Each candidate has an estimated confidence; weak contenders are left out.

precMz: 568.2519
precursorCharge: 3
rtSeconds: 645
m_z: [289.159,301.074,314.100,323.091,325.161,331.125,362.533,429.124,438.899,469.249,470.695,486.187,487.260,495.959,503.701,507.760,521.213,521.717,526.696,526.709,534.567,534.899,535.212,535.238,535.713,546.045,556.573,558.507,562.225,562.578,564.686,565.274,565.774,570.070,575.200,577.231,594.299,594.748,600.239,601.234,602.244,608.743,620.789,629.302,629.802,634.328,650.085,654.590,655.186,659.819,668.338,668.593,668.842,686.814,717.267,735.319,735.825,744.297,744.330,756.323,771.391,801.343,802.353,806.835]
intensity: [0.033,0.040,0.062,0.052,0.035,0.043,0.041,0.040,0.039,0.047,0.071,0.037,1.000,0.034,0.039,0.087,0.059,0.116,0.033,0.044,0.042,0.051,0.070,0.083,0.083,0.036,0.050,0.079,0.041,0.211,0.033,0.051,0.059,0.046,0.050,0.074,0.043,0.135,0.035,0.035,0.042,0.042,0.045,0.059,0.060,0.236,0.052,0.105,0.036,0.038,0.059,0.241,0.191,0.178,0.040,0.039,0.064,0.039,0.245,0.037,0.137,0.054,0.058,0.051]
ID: TNDDQDKDHFPTNR (high, 99%)
Mods: none; Precursor error: -0.2 ppm; Matched intensity: 59%; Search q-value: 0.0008; Protein match: Late embryogenesis abundant protein 2 (O49817); Measured neutral mass: 1701.734 Da; Termini: one end was not made by the enzyme; Residues whose order the peaks leave open: K7-D8, P11-T12, N13-R14
Fragment ions: 289.159 [y2], 487.260 [y4], 634.328 [y5], 771.391 [y6], 507.760 [y8^2], 565.274 [y9^2], 629.302 [y10^2], 686.814 [y11^2], 744.330 [y12^2], 801.343 [y13^2], 534.567 [y13^3], 331.125 [b3], 535.212 [b9^2], 608.743 [b10^2], 469.249 [y4-H2O], 620.789 [y10-NH3^2], 735.319 [y12-H2O^2], 735.825 [y12-NH3^2], 314.100 [b3-NH3], 429.124 [b4-NH3], 526.696 [b9-NH3^2], 600.239 [b10-NH3^2], 562.578 [precursor-NH3^3], 534.899 [y13^3 iso1], 535.238 [y13^3 iso2], 535.713 [b9^2 iso1], 565.774 [y9^2 iso1], 629.802 [y10^2 iso1]

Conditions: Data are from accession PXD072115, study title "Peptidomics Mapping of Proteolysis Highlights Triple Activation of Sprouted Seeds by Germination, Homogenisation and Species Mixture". The study examines how germination, homogenisation of sprouts and co-incubation of homogenates from different species enhance proteolysis of seed proteins. Peptides released from chickpea, lentil, mung bean and broccoli were profiled in soaked seeds, sprouted seeds, and homogenised sprouts incubated alone or mixed with other species. Endogenous peptides loaded on EvoTips; EvoSep One 30 samples-per-day method on a C18 Endurance column (15 cm), 44 min gradient; timsTOF Pro positive mode with TIMS and PASEF data-dependent acquisition, m/z 100-1700. Instrument for these spectra: timsTOF Pro.